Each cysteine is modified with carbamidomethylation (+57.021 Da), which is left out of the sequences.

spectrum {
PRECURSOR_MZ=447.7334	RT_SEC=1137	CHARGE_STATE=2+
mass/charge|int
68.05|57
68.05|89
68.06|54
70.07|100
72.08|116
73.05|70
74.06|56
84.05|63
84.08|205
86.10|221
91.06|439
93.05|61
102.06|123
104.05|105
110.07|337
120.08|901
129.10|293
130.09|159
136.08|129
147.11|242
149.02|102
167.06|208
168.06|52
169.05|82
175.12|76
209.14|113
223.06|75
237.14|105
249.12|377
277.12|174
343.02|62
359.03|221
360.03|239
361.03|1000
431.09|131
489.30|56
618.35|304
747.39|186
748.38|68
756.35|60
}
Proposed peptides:
  FEEDKVK	0.98
Modifications: none; Chemical formula: C40H63N9O14; Calculated monoisotopic mass: 893.4494 Da; Share of listed intensity explained: 43%; Bonds covered: 4 of 6; Source protein: Heat shock protein 90 (WBGene00107635, A0A8R1YC69); Taxon: Pristionchus pacificus; Precursor neutral mass: 893.452 Da
Fragment ions: 72.08: imm V, 84.05: imm E-18, 84.08: imm K-17, 102.06: imm E, 120.08: imm F, 129.10: y1-18, 130.09: y1-17, 147.11: y1, 249.12: a2, 277.12: b2, 489.30: y4, 618.35: y5, 747.39: y6

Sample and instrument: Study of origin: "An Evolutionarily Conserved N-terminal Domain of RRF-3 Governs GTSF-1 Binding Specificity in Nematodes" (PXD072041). Organisms in this study: Caenorhabditis briggsae and Pristionchus pacificus. Experimental condition: material: whole animals (gravid adults); genotype: wild type; treatment: IgG control (rabbit IgG); time: adult; extract: immunoprecipitation. Peptides were produced with trypsin as the protease. Tandem mass spectra were obtained on Q Exactive Plus by means of HCD fragmentation.